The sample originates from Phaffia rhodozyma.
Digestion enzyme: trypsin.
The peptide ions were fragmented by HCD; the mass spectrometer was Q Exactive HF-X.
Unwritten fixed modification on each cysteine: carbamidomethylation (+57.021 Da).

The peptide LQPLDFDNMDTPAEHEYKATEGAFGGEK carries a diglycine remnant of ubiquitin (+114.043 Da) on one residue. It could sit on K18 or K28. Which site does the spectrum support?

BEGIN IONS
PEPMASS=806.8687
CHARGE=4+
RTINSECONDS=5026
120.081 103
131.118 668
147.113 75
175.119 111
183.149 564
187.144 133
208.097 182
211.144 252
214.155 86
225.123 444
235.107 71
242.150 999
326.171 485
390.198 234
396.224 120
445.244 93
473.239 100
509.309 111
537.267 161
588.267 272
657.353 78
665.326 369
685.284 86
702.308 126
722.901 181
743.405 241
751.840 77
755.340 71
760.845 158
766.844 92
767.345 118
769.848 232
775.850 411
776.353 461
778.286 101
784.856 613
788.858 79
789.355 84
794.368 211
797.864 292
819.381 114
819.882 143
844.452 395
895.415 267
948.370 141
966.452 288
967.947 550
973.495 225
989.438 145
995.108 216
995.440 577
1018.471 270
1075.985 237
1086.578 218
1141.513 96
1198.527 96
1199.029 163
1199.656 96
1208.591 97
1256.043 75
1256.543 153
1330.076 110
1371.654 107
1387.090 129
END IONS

On the basis of y7 at 665.326, y9 at 895.415 and y10 at 966.452, the site that fits is K18, not K28. The modification resides on K18; written in full, LQPLDFDNMDTPAEHEYK(+114.04)ATEGAFGGEK.

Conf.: 99%
Peak identities: 242.150 (b2) | 995.440 (y26(3+) 13C) | 967.947 (y17(2+)) | 326.171 (int. PLD) | 776.353 (y8-H2O) | 225.123 (b2-NH3) | 665.326 (y7) | 966.452 (y10) | 588.267 (int. PLDFD) | 1018.471 (y18(2+)) | 895.415 (y9) | 1075.985 (y19(2+)) | 390.198 (y4) | 995.108 (y26(3+)) | 794.368 (y8) | 1199.029 (y21(2+) 13C) | 537.267 (y5) | 1256.543 (y22(2+) 13C) | 819.882 (y14(2+) 13C) | 1387.090 (y24(2+)) | 702.308 (int. PLDFDN) | 819.381 (y14(2+)) | 1371.654 (y12) | 120.081 (Imm-F) | 473.239 (int. PLDF) | 1208.591 (y11) | 1198.527 (y21(2+)) | 1141.513 (y20(2+)) | 214.155 (a2) | 1256.043 (y22(2+)) | 147.113 (y1)